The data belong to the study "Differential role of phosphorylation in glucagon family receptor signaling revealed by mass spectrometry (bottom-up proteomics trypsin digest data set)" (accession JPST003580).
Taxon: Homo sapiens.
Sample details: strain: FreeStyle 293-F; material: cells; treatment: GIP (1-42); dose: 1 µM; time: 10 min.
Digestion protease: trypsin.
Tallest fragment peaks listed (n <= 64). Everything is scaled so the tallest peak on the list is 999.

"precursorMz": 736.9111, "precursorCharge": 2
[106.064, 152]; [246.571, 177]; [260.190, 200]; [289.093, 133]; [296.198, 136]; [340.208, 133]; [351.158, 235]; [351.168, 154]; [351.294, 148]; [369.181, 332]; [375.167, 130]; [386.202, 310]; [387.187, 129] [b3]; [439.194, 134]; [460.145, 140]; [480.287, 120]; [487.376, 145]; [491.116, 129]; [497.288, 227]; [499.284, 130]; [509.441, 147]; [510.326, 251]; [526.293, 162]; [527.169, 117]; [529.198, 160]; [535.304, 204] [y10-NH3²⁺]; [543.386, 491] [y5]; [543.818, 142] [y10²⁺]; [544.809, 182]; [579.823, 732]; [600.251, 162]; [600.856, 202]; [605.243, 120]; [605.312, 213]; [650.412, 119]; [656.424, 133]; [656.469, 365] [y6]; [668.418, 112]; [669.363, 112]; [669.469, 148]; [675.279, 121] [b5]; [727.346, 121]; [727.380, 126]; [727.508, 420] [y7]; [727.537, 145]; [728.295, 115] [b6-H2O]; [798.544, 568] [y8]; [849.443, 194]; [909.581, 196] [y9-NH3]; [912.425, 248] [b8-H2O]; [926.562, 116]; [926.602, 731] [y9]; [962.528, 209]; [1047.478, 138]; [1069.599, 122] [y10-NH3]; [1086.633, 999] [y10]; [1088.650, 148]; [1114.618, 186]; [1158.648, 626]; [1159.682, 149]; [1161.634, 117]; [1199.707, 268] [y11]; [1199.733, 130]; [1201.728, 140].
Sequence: [Carbamidomethyl]-ESLC[Carbamidomethyl]QAALGLILK
Chance of being right: 0.55
Alternative assignments: E[Carbamidomethyl]SLC[Carbamidomethyl]QAALGLILK, probability 0.05